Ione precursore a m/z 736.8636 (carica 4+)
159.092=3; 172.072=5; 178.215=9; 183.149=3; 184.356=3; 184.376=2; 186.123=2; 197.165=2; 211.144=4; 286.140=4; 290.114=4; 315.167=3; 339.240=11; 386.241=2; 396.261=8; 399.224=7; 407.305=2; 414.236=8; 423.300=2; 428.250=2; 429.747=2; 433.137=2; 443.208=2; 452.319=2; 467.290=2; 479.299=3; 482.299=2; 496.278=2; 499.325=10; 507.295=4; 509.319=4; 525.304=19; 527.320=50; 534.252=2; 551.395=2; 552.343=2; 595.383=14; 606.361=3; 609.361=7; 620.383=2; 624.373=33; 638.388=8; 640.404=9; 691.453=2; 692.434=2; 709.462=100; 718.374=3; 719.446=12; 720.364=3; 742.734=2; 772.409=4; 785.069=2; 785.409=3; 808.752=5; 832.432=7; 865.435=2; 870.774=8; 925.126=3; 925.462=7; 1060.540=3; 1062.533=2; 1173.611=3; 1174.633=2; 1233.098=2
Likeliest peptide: GNYDAAQRGPGGAWAAEVISDARENIQK
Confidence: probable
Modifications: none | Cleavages seen: 8 of 27 | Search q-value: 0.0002 | Protein match: Serum amyloid A protein (SAA1, F7CLU1) | Location: 58-85 | Measured neutral mass: 2943.425 Da
Explained peaks: 429.75 y7(2+), 1060.54 y9, 772.41 y14(2+), 785.07 y22(3+), 808.75 y23(3+), 832.43 y24(3+), 870.77 y25(3+), 925.13 y26(3+), 172.07 b2, 433.14 b4-17, 159.09 W immonium, 785.41 y22(3+) 13C, 925.46 y26(3+) 13C

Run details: Sample source (organism): Macaca mulatta. The sample: material: depleted plasma; health: cortical injury of primary motor cortex; time: 14 days after injury (before second infusion). Digested with trypsin. The peptide ions were fragmented by HCD; the mass spectrometer was Orbitrap Fusion Lumos.